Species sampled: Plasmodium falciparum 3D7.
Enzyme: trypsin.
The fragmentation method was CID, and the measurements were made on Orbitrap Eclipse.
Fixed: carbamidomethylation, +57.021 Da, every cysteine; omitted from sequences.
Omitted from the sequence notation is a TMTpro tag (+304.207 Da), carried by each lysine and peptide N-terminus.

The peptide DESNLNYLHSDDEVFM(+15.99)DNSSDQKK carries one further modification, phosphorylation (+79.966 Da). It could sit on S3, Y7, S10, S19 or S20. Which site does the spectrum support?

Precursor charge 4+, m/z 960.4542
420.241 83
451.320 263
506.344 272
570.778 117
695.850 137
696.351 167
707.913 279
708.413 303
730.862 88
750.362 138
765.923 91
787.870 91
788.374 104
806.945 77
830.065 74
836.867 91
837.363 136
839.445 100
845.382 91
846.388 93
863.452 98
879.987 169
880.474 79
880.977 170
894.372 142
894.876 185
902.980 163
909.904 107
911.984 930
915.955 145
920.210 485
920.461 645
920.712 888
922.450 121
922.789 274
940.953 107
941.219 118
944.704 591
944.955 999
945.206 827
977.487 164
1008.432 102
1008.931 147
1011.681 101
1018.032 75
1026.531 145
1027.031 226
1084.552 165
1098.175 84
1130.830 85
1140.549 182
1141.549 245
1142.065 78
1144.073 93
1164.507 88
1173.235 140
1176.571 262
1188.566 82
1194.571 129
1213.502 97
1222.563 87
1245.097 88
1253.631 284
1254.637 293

A fit to b9++ at 695.850, b7 at 1140.549 and b8 at 1253.631 is obtained with S10 and not with Y7. Take b6 at 977.487, b7 at 1140.549 and b8 at 1253.631: this evidence fits S10 and not S3. S10 fits y7++ at 707.913, y12++ at 1026.531 and y14++ at 1141.549; the alternative, S19, fails to. Assigned site S10: DESNLNYLHS(+79.97)DDEVFM(+15.99)DNSSDQKK.

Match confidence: 99%
Explained peaks:
b1: 420.241
y1: 451.320
y3++: 506.344
b9++: 695.850
b9++ iso1: 696.351
y7++: 707.913
y7++ iso1: 708.413
b4: 750.362
b11-H3PO4++: 787.870
b11-H3PO4++ iso1: 788.374
b11++: 836.867
b11++ iso1: 837.363
b12-H3PO4++: 845.382
b12++: 894.372
b12++ iso1: 894.876
b13-H3PO4++: 909.904
b6: 977.487
b14++: 1008.432
b14++ iso1: 1008.931
y3: 1011.681
y12++: 1026.531
y12++ iso1: 1027.031
b7: 1140.549
y14++: 1141.549
b8: 1253.631
b8 iso1: 1254.637